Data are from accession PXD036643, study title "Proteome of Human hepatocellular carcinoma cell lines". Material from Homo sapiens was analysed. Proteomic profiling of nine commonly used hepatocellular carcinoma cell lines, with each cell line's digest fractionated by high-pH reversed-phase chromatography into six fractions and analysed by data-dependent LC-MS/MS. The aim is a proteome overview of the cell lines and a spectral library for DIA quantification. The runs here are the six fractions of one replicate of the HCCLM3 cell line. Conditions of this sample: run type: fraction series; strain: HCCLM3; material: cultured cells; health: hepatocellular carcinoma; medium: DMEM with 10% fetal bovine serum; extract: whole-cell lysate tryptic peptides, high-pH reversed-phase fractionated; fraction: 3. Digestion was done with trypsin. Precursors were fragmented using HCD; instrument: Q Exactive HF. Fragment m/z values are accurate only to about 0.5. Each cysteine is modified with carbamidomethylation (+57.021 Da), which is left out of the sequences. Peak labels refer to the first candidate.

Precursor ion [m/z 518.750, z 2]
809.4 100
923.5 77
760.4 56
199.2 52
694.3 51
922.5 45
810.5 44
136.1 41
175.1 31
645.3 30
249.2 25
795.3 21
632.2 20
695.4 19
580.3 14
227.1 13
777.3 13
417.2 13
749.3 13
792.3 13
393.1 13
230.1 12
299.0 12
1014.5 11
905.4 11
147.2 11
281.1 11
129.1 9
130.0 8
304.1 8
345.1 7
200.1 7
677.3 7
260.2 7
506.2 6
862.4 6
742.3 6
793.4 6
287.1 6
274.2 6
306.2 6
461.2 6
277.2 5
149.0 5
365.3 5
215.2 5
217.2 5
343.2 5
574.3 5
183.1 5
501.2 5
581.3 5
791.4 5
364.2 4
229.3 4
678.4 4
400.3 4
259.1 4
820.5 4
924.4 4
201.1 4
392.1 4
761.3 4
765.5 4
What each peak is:
147.2: y1
260.2: y2
574.3: y4
645.3: y5
760.4: y6
923.5: y7
277.2: b2
392.1: b3
777.3: b6
129.1: y1-H2O
393.1: y3-H2O
742.3: y6-H2O
905.4: y7-H2O
259.1: b2-H2O
249.2: a2
364.2: a3
749.3: a6
862.4: a7
136.1: Imm-Y
761.3: y6 M+1
924.4: y7 M+1
Possible peptides:
  LYDAYELK plus a sodium ion in place of a proton (+21.982 Da), site not determined (prob. 0.90)
Neutral mass: 1035.485 Da